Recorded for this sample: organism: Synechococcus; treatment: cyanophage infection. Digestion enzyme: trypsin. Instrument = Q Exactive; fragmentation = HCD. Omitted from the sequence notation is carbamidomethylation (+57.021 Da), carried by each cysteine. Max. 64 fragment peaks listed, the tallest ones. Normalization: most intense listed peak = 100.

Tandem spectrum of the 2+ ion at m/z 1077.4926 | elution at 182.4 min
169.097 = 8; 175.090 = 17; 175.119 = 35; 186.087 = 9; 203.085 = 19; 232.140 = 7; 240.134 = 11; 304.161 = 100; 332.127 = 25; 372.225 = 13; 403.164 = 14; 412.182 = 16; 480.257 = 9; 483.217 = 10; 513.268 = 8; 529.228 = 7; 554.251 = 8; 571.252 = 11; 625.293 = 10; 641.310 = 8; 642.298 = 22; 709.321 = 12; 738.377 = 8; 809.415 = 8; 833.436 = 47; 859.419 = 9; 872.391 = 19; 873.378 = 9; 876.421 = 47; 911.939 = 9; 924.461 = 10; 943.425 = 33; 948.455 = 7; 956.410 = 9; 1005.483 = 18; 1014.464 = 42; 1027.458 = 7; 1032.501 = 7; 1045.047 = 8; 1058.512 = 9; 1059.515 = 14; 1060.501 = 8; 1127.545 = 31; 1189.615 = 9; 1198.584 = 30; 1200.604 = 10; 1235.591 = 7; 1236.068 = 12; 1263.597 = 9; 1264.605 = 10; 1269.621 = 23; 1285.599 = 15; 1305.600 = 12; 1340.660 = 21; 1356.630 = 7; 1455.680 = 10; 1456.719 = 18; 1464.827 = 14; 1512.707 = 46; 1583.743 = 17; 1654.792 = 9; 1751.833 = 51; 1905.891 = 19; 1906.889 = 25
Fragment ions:
- y18, 1751.833
- y18^2, 876.421
- y15, 1512.707
- y9, 1014.464
- y1, 175.119
- y8, 943.425
- y10, 1127.545
- y11, 1198.584
- b3, 332.127
- y12, 1269.621
- b7, 642.298
- y13, 1340.660
- y7, 872.391
- b2, 203.085
- y16, 1583.743
- a2, 175.090
- internal-PAAGD, 412.182
- b4, 403.164
- y6, 709.321
- internal-APA, 240.134
- b6, 571.252
- y14, 1455.680
- b15-H2O, 1264.605
- internal-PAAGDA, 483.217
- b11, 956.410
- y17, 1654.792
- y4, 480.257
- y19^2, 911.939
- internal-AP, 169.097
- y2, 232.140
- b12, 1027.458
Ranked matches: {"AMEAPAAGDAAALAAYNN(+0.98)TFGR": 0.60, "AMEAPAAGDAAALAAYN(+0.98)NTFGR": 0.30}
The doubt is over which residue is modified.
Neutral mass: 2152.971 Da